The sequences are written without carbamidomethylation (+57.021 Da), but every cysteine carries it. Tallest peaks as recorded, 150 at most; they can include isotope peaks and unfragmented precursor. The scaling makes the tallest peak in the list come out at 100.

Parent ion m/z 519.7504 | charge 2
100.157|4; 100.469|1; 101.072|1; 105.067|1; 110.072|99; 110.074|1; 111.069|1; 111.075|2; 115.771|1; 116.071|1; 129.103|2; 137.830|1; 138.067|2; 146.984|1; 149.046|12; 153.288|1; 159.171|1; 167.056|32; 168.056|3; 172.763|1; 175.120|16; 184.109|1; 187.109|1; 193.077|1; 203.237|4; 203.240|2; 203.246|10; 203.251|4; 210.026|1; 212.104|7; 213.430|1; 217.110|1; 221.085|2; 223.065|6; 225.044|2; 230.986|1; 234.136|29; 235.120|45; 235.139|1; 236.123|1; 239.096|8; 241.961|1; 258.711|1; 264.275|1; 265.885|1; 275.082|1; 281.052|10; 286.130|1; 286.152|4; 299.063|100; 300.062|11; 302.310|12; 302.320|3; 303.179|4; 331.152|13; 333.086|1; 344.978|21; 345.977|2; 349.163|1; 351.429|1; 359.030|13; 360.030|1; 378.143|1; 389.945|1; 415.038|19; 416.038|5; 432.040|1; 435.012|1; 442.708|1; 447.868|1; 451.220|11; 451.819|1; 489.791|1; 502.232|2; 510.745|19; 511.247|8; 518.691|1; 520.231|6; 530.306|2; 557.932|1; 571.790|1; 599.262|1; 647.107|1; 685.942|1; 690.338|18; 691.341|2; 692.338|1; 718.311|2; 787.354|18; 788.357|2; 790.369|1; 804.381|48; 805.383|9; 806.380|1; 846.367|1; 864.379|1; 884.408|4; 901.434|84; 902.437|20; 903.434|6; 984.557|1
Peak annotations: 175.120 = y1, 303.179 = y2, 530.306 = y4, 690.338 = y5, 804.381 = y6, 901.434 = y7, 451.220 = y7^2, 235.120 = b2, 349.163 = b3, 864.379 = b7, 286.152 = y2-17, 787.354 = y6-17, 884.408 = y7-17, 442.708 = y7-17^2, 217.110 = b2-18, 331.152 = b3-18, 718.311 = b6-18, 846.367 = b7-18, 510.745 = precursor-18^2, 184.109 = int(PN-28), 212.104 = int(PN), 275.082 = int(NC), 599.262 = int(PNCNI), 101.072 = immonium Q, 110.072 = immonium H, 111.075 = immonium H+i, 236.123 = b2+i, 511.247 = precursor-18^2+i, 691.341 = y5+i, 692.338 = y5+2i, 788.357 = y6-17+i, 805.383 = y6+i, 806.380 = y6+2i, 902.437 = y7+i, 903.434 = y7+2i
Proposed sequence: HPNCNIQR (confidence 0.99)
Mods: only the fixed ones; Theoretical neutral mass: 1037.4825 Da; Intensity explained: 56%; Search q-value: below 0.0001; Protein match: NLR family pyrin domain containing 14 (NLRP14, A0A3Q1LRH3); Residues: 986-993; Species: Bos taurus; Measured neutral mass: 1037.486 Da; Residues whose order the peaks leave open: N5-I6

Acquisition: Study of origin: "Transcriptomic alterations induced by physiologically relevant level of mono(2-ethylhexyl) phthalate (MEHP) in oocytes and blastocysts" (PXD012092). The sample under study is from Bos taurus. Experimental condition: material: in vitro matured oocytes (pool of 200). Digestion protease: trypsin. Instrument | Q Exactive.